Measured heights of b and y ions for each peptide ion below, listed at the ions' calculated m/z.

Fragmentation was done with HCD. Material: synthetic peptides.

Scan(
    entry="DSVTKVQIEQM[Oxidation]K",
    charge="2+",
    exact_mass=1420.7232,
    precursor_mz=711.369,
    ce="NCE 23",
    mz_values=[147.113, 203.066, 294.148, 302.135, 403.182, 422.207, 510.281, 531.277, 551.249, 560.805, 564.798, 610.339, 630.346, 638.316, 653.855, 664.333, 758.404, 792.392, 871.488, 891.460, 1000.531, 1019.555, 1120.603, 1128.589, 1275.625],
    intensity_values=[10, 7, 21, 16, 45, 25, 18, 11, 39, 68, 5, 29, 59, 8, 100, 35, 24, 59, 28, 81, 28, 28, 31, 13, 7],
    label=["y1+", "b2+", "y2+", "b3+", "b4+", "y3+", "y8++", "b5+", "y4+", "y9++", "b10++", "y10++", "b6+", "b11++", "y11++", "y5+", "b7+", "y6+", "b8+", "y7+", "b9+", "y8+", "y9+", "b10+", "b11+"]
)

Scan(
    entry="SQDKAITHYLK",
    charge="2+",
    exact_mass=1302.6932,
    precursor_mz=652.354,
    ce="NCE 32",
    mz_values=[147.113, 216.098, 260.197, 331.125, 423.260, 441.227, 459.220, 487.295, 522.759, 530.257, 544.809, 560.319, 579.301, 643.341, 661.367, 744.389, 774.451, 845.488, 881.448, 973.583, 1044.511, 1088.610, 1157.595],
    intensity_values=[82, 100, 47, 40, 36, 80, 22, 19, 72, 32, 29, 31, 21, 90, 59, 21, 44, 86, 36, 28, 29, 59, 15],
    label=["y1+", "b2+", "y2+", "b3+", "y3+", "b8++", "b4+", "y8++", "b9++", "b5+", "y9++", "y4+", "b10++", "b6+", "y5+", "b7+", "y6+", "y7+", "b8+", "y8+", "b9+", "y9+", "b10+"]
)

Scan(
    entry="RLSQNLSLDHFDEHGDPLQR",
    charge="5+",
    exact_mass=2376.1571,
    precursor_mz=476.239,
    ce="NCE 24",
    mz_values=[175.119, 243.145, 257.161, 270.192, 300.167, 303.178, 356.709, 357.224, 411.714, 416.262, 450.878, 476.236, 476.241, 485.283, 489.220, 513.314, 526.915, 555.925, 593.620, 599.326, 607.283, 628.341, 631.634, 675.813, 685.363, 733.326, 789.868, 822.422, 833.384],
    intensity_values=[2, 1, 3, 18, 6, 6, 1, 13, 6, 1, 7, 34, 34, 23, 9, 28, 35, 100, 21, 39, 6, 2, 7, 7, 12, 11, 3, 1, 6],
    label=["y1+", "b4++", "y4++", "b2+", "b5++", "y2+", "b6++", "b3+", "y7++", "y3+", "y11+++", "y8++", "b12+++", "b4+", "y12+++", "y4+", "y13+++", "y14+++", "y15+++", "b5+", "y10++", "y5+", "y16+++", "y11++", "y6+", "y12++", "y13++", "y7+", "y14++"]
)

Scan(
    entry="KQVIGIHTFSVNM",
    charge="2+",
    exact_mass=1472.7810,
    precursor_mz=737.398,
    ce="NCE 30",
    mz_values=[150.058, 257.161, 264.101, 356.229, 388.742, 439.266, 469.313, 512.801, 556.317, 605.851, 639.419, 662.872, 673.350, 776.478, 835.377, 877.525, 948.461, 1005.482, 1024.594, 1118.566, 1210.694, 1217.635],
    intensity_values=[54, 30, 82, 56, 35, 46, 30, 36, 78, 22, 57, 91, 100, 36, 61, 20, 22, 40, 28, 33, 24, 37],
    label=["y1+", "b2+", "y2+", "b3+", "b7++", "b8++", "b4+", "b9++", "b10++", "b11++", "b6+", "b12++", "y12++", "b7+", "y7+", "b8+", "y8+", "y9+", "b9+", "y10+", "b11+", "y11+"]
)

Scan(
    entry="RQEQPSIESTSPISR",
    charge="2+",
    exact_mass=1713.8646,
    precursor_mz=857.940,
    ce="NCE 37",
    mz_values=[175.119, 262.151, 285.167, 414.210, 472.288, 484.743, 542.268, 747.400, 839.437, 968.480, 1173.611, 1243.591, 1301.670],
    intensity_values=[72, 12, 15, 77, 14, 14, 65, 46, 14, 43, 100, 54, 21],
    label=["y1+", "y2+", "b2+", "b3+", "y4+", "b8++", "b4+", "y7+", "b7+", "b8+", "y11+", "b11+", "y12+"]
)

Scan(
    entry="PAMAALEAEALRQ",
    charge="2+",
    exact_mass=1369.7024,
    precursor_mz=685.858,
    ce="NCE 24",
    mz_values=[147.076, 169.097, 300.138, 303.178, 371.175, 416.262, 442.212, 487.299, 555.296, 601.814, 612.824, 616.341, 684.339, 687.378, 755.376, 816.421, 884.418, 929.505, 955.455, 1000.542, 1068.539, 1071.579, 1202.620, 1224.641, 1273.657],
    intensity_values=[100, 36, 29, 24, 39, 14, 44, 24, 31, 9, 49, 20, 29, 48, 14, 70, 12, 50, 12, 45, 7, 33, 34, 27, 8],
    label=["y1+", "b2+", "b3+", "y2+", "b4+", "y3+", "b5+", "y4+", "b6+", "y11++", "b12++", "y5+", "b7+", "y6+", "b8+", "y7+", "b9+", "y8+", "b10+", "y9+", "b11+", "y10+", "y11+", "b12+", "y12+"]
)

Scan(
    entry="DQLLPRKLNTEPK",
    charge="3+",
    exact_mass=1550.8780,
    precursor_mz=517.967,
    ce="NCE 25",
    mz_values=[147.113, 244.093, 244.166, 351.195, 357.177, 470.261, 482.801, 493.293, 541.819, 588.299, 598.362, 654.904, 701.383, 703.394, 718.933],
    intensity_values=[2, 38, 32, 1, 18, 5, 2, 1, 39, 2, 38, 100, 1, 2, 1],
    label=["y1+", "b2+", "y2+", "y6++", "b3+", "b4+", "b8++", "y8++", "y9++", "y5+", "y10++", "y11++", "y6+", "b12++", "y12++"]
)

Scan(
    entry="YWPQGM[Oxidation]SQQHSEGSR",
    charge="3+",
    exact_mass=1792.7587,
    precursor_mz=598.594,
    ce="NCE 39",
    mz_values=[175.119, 262.151, 319.172, 336.657, 350.150, 448.215, 508.231, 535.247, 610.260, 672.306, 674.289, 722.815, 800.365, 928.423, 1015.455, 1219.512],
    intensity_values=[75, 7, 56, 10, 29, 29, 29, 100, 14, 97, 14, 12, 55, 13, 48, 8],
    label=["y1+", "y2+", "y3+", "y6++", "b2+", "y4+", "y9++", "y5+", "y11++", "y6+", "y12++", "y13++", "y7+", "y8+", "y9+", "y11+"]
)

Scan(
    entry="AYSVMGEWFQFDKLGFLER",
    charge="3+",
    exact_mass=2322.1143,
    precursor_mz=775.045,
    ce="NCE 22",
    mz_values=[175.119, 235.108, 304.162, 322.140, 417.246, 421.208, 552.249, 562.809, 621.336, 626.838, 700.372, 734.420, 793.412, 857.933, 862.515, 886.444, 951.964, 977.541, 1001.498, 1045.014, 1124.610, 1126.546],
    intensity_values=[1, 19, 1, 12, 1, 5, 2, 3, 4, 2, 4, 2, 10, 9, 1, 75, 83, 1, 26, 100, 1, 1],
    label=["y1+", "b2+", "y2+", "b3+", "y3+", "b4+", "b5+", "y9++", "y5+", "y10++", "y11++", "y6+", "y12++", "y13++", "y7+", "y14++", "y15++", "y8+", "y16++", "y17++", "y9+", "y18++"]
)

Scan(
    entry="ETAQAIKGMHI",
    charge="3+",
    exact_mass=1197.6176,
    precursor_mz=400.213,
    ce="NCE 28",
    mz_values=[132.102, 269.161, 293.163, 349.705, 385.223, 449.252, 457.223, 484.771, 535.295, 585.318, 698.402, 769.439],
    intensity_values=[76, 41, 25, 25, 60, 31, 60, 100, 11, 82, 28, 57],
    label=["y1+", "y2+", "y5++", "y6++", "y7++", "y8++", "y4+", "y9++", "y10++", "y5+", "y6+", "y7+"]
)

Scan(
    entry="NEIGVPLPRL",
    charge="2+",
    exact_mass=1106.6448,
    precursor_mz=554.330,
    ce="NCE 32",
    mz_values=[132.102, 244.093, 288.203, 298.200, 347.734, 357.177, 385.256, 414.198, 488.782, 498.340, 513.267, 595.393, 694.461, 751.482, 864.567, 993.609],
    intensity_values=[1, 55, 1, 3, 1, 17, 8, 15, 1, 2, 2, 100, 6, 60, 27, 1],
    label=["y1+", "b2+", "y2+", "y5++", "y6++", "b3+", "y3+", "b4+", "b9++", "y4+", "b5+", "y5+", "y6+", "y7+", "y8+", "y9+"]
)

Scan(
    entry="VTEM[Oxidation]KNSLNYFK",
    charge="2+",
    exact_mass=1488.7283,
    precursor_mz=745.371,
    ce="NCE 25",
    mz_values=[147.113, 201.123, 294.181, 330.166, 457.245, 477.201, 517.253, 571.287, 580.792, 598.784, 605.296, 645.313, 672.319, 684.372, 695.837, 719.339, 771.404, 806.371, 885.446, 919.455, 1013.541, 1033.498, 1160.577, 1196.562, 1289.620, 1343.630, 1390.667],
    intensity_values=[34, 22, 53, 10, 26, 18, 7, 25, 53, 18, 13, 69, 6, 11, 100, 13, 24, 6, 63, 16, 39, 17, 19, 19, 22, 15, 3],
    label=["y1+", "b2+", "y2+", "b3+", "y3+", "b4+", "b9++", "y4+", "y9++", "b10++", "b5+", "y10++", "b11++", "y5+", "y11++", "b6+", "y6+", "b7+", "y7+", "b8+", "y8+", "b9+", "y9+", "b10+", "y10+", "b11+", "y11+"]
)

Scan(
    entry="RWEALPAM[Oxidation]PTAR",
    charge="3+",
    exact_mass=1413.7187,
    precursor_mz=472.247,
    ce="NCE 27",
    mz_values=[175.119, 222.632, 236.619, 246.156, 296.150, 328.679, 347.204, 377.206, 380.195, 412.724, 436.737, 444.257, 543.267, 585.292, 591.292, 656.352, 662.329, 759.382, 824.441, 872.466, 971.477],
    intensity_values=[6, 9, 1, 1, 5, 4, 3, 11, 51, 5, 1, 93, 47, 1, 21, 100, 14, 24, 28, 1, 3],
    label=["y1+", "y4++", "b3++", "y2+", "y5++", "b5++", "y3+", "b6++", "y7++", "b7++", "y8++", "y4+", "b4+", "b10++", "y5+", "b5+", "y6+", "y7+", "b7+", "y8+", "b8+"]
)